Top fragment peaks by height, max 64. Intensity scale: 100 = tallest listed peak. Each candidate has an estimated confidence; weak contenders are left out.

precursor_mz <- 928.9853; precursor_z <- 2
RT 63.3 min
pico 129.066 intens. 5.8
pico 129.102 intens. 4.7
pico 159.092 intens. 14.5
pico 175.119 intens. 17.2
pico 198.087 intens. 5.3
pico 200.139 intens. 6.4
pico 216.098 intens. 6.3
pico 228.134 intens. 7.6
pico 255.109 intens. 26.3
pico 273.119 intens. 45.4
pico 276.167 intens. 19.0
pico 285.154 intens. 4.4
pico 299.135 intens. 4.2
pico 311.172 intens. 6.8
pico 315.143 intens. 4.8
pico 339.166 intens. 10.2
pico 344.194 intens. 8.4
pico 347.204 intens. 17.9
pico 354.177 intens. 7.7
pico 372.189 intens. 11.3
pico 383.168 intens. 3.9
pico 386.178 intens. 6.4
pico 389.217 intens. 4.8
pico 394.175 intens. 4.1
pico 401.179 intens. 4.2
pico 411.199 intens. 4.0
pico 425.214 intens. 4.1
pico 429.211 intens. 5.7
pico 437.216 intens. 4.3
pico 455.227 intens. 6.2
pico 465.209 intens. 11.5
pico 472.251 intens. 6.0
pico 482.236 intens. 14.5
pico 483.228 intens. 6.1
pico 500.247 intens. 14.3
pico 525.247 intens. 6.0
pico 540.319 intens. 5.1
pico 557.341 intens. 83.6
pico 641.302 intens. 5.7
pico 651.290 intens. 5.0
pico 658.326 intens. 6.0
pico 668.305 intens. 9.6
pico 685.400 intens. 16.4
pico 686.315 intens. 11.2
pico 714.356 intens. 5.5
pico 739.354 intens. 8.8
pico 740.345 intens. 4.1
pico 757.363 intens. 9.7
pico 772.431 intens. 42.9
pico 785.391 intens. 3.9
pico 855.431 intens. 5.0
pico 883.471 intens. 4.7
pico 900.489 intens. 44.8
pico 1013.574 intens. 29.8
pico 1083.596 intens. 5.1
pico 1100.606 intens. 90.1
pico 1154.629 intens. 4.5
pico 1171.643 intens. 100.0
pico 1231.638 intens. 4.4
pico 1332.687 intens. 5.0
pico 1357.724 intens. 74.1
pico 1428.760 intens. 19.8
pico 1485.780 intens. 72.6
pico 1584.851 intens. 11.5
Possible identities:
  GSQVGAWASLQSQPLATR: almost certain, 99%
Modified residues: none
Mass error: +1.1 ppm
Bonds covered: 14 of 17
Protein: Pyridoxine/pyridoxamine 5'-phosphate oxidase (pdxH, Q1DCS1)
Position in protein: 124-141
Residues whose order the peaks leave open: G1-Q3, P14-L15
Fragment ions: 129.066 = internal GA; 159.092 = immonium W; 175.119 = y1; 198.087 = internal SQ-H2O; 200.139 = internal QV-CO; 216.098 = internal SQ; 228.134 = internal QV; 255.109 = b3-H2O; 273.119 = b3; 276.167 = y2; 285.154 = internal QVG; 315.143 = internal GAW; 344.194 = a4; 347.204 = y3; 354.177 = b4-H2O; 372.189 = b4; 411.199 = b5-H2O; 429.211 = b5; 472.251 = a6; 482.236 = b6-H2O; 500.247 = b6; 540.319 = y5-NH3; 557.341 = y5; 685.400 = y6; 739.354 = b8-H2O; 757.363 = b8; 772.431 = y7; 883.471 = y8-NH3; 900.489 = y8; 1013.574 = y9; 1100.606 = y10; 1171.643 = y11; 1357.724 = y12; 1428.760 = y13; 1485.780 = y14; 1584.851 = y15

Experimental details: Organism: Myxococcus xanthus DK 1622. The sample: strain: DK1622 derivative. Proteins were digested with trypsin. The spectra were recorded on Q Exactive.